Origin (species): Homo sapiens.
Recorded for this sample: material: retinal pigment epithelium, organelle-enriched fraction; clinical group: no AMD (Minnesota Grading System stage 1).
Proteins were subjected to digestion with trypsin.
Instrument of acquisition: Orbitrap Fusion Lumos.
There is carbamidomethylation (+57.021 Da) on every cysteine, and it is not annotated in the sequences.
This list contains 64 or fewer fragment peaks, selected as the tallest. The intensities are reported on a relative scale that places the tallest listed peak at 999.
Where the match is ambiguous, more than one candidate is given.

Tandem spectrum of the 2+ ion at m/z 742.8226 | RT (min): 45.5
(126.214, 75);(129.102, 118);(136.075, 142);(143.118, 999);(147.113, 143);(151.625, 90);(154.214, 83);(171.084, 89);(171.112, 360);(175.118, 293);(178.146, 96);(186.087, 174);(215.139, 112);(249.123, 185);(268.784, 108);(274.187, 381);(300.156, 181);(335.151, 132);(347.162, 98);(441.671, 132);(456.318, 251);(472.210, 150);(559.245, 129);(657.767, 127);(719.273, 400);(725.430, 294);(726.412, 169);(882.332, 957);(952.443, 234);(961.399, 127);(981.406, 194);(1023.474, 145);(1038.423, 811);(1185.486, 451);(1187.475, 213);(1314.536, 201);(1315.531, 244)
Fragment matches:
175.118	y1
335.151	y2
472.210	y3
559.245	y4
719.273	y5
882.332	y6
441.671	y6++
981.406	y7
1038.423	y8
1185.486	y9
1314.536	y10
657.767	y10++
171.112	b2
300.156	b3
143.118	a2
136.075	imm. Y
1315.531	y10 iso1
Proposed sequence: GIEFGVYCSHCR
Chance of being right: 0.99
Mods: only the fixed ones
Formula: C63H93N19O19S2
Intensity explained: 65%
Backbone bonds with an ion: 10 of 11
Taxon: Homo sapiens
Precursor neutral mass: 1483.631 Da
Stretches of unproven order: G1-I2